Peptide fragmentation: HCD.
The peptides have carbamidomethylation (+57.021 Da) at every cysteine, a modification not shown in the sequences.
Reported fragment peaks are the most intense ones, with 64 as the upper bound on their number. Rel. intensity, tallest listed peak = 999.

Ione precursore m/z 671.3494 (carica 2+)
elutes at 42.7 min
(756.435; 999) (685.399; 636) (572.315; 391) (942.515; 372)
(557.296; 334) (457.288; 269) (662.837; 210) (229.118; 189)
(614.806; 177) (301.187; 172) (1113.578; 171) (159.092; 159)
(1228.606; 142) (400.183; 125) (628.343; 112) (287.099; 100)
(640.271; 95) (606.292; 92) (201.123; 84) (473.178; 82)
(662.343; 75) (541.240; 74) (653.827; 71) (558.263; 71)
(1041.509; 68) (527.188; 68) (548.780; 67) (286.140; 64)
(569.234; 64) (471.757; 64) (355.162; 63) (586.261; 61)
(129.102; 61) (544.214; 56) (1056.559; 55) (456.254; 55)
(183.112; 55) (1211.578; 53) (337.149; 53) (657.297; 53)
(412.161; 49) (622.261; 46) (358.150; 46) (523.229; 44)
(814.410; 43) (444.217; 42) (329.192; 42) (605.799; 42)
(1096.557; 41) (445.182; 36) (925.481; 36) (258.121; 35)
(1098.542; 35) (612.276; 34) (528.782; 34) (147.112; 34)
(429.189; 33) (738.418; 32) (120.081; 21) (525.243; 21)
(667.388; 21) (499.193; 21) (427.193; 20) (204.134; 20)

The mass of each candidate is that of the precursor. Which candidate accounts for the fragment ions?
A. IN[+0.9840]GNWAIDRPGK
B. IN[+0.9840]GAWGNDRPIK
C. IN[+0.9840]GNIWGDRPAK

Best fit: A

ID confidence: 0.99
Matched peaks:
* 147.11 = y1 +K
* 204.13 = y2 +G
* 301.19 = y3 +P
* 457.29 = y4 +R
* 572.32 = y5 +D
* 685.40 = y6 +I
* 756.44 = y7 +A
* 942.52 = y8 +W
* 471.76 = y8^2
* 1056.56 = y9 +N
* 528.78 = y9^2
* 1113.58 = y10 +G
* 557.30 = y10^2
* 1228.61 = y11 +N[+0.9840]
* 614.81 = y11^2
* 229.12 = b2 +IN[+0.9840]
* 286.14 = b3 +G
* 400.18 = b4 +N
* 586.26 = b5 +W
* 657.30 = b6 +A
* 1041.51 = b9 +IDR
* 129.10 = y1-18
* 667.39 = y6-18
* 738.42 = y7-18
* 925.48 = y8-17
* 1096.56 = y10-17
* 548.78 = y10-17^2
* 1211.58 = y11-17
* 605.80 = y11-18^2
* 606.29 = y11-17^2
* 569.23 = b5-17
* 640.27 = b6-17
* 201.12 = a2
* 558.26 = a5
* 662.34 = parent-18^2
* 662.84 = parent-17^2
* 258.12 = internal WA
* 287.10 = internal N[+0.9840]GN
* 358.15 = internal GNW
* 429.19 = internal GNWA
* 456.25 = internal AIDR
* 473.18 = internal N[+0.9840]GNW
* 159.09 = W immonium